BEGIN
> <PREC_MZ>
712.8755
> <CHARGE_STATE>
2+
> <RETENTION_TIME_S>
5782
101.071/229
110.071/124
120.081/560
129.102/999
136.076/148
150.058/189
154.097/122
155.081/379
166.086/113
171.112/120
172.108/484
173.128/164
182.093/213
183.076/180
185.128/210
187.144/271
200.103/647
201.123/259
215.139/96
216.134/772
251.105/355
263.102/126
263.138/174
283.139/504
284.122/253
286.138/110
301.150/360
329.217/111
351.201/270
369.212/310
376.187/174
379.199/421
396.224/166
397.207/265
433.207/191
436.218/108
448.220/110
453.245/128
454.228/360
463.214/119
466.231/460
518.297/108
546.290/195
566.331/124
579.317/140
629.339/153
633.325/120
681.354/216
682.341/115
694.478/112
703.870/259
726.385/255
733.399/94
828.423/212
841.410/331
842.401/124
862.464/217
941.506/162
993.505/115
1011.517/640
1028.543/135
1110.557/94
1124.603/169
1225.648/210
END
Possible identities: {"QATIGIDFLSKTM": "99%"}
Modified residues: none | Formula: C63H105N15O20S | Calculated monoisotopic mass: 1423.7381 Da | Share of listed intensity explained: 74% | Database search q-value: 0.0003 | Measured neutral mass: 1423.736 Da | Stretches of unproven order: Q1-A2, G5-I6
Peak annotations:
101.071,a1
120.081,Imm-F
150.058,y1
171.112,int. IG
172.108,a2
173.128,int. LS-CO
182.093,b2-H2O
183.076,b2-NH3
187.144,int. TI-CO
200.103,b2
201.123,int. LS
215.139,int. TI
216.134,int. SK
251.105,y2
263.102,int. DF
283.139,b3-H2O
284.122,b3-NH3
286.138,int. GID
301.150,b3
329.217,int. LSK
376.187,int. IDF
379.199,y3
396.224,b4-H2O
397.207,b4-NH3
433.207,int. GIDF
448.220,y4-H2O
453.245,b5-H2O
454.228,b5-NH3
463.214,int. DFLS
466.231,y4
566.331,b6-H2O
579.317,y5
629.339,b12-H2O²⁺
681.354,b7-H2O
682.341,b7-NH3
703.870,parent-H2O²⁺
726.385,y6
828.423,b8-H2O
841.410,y7
941.506,b9-H2O
993.505,y9-H2O
1011.517,y9
1028.543,b10-H2O
1124.603,y10
1225.648,y11

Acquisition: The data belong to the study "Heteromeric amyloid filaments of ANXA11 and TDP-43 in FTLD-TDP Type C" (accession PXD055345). The sample is from Homo sapiens. The sample: material: prefrontal cortex, sarkosyl-insoluble filament extract; clinical group: FTLD-TDP type C; extract: sarkosyl-insoluble, chymotrypsin digest; fraction: 1. Digested with chymotrypsin. The measurements used Q Exactive Plus as the mass spectrometer and HCD for fragmentation.